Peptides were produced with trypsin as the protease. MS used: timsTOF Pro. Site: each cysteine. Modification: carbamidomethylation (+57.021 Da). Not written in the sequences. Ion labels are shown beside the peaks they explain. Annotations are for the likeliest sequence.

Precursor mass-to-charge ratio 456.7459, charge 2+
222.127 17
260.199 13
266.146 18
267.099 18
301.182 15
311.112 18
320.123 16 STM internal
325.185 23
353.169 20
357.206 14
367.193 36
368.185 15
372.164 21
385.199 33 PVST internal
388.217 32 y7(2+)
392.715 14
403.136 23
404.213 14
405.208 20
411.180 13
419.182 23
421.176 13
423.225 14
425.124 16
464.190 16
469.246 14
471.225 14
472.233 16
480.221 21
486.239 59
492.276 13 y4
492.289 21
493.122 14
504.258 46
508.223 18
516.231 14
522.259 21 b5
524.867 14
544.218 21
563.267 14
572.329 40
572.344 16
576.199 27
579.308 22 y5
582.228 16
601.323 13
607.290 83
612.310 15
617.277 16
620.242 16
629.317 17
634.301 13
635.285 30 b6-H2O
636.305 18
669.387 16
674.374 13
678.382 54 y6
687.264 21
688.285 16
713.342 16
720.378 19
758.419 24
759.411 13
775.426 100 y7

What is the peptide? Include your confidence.
HPVSTMIK (almost certain)